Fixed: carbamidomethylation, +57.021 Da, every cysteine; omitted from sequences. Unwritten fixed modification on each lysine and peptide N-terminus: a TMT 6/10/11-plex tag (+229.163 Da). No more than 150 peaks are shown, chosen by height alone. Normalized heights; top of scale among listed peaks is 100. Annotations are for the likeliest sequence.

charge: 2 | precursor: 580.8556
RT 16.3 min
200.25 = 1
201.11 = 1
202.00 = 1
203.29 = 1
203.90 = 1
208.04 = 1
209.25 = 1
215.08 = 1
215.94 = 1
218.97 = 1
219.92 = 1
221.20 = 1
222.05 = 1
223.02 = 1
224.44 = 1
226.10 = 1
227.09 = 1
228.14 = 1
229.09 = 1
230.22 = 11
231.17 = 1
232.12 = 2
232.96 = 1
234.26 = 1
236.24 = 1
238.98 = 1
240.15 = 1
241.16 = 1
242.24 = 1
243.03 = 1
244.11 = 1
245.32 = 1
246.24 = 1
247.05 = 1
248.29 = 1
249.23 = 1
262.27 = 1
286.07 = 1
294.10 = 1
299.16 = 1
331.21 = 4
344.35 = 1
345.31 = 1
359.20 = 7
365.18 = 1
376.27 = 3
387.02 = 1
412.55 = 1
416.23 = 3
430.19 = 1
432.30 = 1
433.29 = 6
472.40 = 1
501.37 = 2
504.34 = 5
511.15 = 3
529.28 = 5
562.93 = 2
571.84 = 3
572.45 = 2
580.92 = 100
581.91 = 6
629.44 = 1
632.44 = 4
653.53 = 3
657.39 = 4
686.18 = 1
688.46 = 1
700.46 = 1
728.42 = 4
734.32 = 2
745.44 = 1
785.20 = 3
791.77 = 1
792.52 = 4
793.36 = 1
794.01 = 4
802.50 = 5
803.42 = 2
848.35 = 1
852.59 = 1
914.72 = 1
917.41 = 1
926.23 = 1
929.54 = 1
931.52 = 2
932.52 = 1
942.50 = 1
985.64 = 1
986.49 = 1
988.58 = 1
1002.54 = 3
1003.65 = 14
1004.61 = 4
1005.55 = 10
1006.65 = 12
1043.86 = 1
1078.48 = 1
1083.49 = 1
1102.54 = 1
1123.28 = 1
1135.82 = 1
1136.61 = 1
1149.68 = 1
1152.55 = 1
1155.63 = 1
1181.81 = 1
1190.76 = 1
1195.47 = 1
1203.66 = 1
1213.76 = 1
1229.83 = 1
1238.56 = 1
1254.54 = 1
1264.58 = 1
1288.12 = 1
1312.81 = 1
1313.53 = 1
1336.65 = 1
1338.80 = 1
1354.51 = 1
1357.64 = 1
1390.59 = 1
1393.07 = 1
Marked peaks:
mz,ion
331.21,a1
359.20,b1
376.27,y1
416.23,y2-NH3
430.19,b2
433.29,y2
501.37,b3
571.84,prec-H2O++
700.46,a5
728.42,b5
802.50,y6
803.42,y6 isotope
Top candidate: EAANLGK
Confidence in the match: 75%
Next best: anything else - 25%

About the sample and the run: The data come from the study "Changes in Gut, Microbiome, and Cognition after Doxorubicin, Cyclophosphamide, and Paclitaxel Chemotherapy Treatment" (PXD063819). The biological source of the sample is Mus musculus. Proteins were cut into peptides with trypsin. MS/MS acquired on Orbitrap Eclipse. Low-resolution MS/MS; allow 0.5 m/z on fragment masses.